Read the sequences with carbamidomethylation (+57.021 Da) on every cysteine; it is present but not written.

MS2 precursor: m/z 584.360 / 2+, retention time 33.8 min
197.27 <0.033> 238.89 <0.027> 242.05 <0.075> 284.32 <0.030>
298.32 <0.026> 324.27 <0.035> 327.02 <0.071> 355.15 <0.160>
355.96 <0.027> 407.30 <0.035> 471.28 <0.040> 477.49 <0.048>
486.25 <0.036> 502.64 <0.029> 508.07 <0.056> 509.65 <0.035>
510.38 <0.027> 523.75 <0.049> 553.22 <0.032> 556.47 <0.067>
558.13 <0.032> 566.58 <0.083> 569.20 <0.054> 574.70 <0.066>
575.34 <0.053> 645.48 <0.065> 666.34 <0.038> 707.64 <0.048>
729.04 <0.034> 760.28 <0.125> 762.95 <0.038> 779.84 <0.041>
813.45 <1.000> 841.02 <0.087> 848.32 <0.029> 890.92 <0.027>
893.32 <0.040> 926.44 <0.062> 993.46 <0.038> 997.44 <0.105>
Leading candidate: AVAIPTIGIGAGK - 0.99
PTMs: none | Formula: C53H94N14O15 | Monoisotopic mass: 1166.7023 Da | Source protein: 3-methyl-2-oxobutanoate hydroxymethyltransferase (panB, A0A136WE07) | Taxon: Anaerotignum neopropionicum | Observed mass: 1166.705 Da
Fragment assignments: [(813.45, "y9"), (407.30, "y9²⁺"), (926.44, "y10"), (997.44, "y11"), (242.05, "b3"), (355.15, "b4"), (553.22, "b6"), (666.34, "b7"), (893.32, "b10"), (575.34, "parent-H2O²⁺"), (355.96, "b4 M+1")]

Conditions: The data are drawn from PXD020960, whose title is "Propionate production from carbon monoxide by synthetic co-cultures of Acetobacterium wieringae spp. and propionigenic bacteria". Species in the dataset: Acetobacterium wieringae and Anaerotignum neopropionicum DSM 3847. Experimental condition: strain: Acetobacterium wieringae strain JM + Anaerotignum neopropionicum DSM 3847; material: cell pellet; treatment: carbon monoxide with 20 mM acetate; medium: basal medium with 1 mM formate, 0.1 g/L yeast extract, 20 mM acetate, CO/N2/CO2 (50:30:20) headspace; time: day 15; extract: SDS lysate, in-gel trypsin digest; fraction: gel slice 3. Enzyme used for proteolysis: trypsin. The peptide ions were fragmented by CID; the mass spectrometer was LTQ Orbitrap. Expect fragment mass errors of up to 0.5 m/z.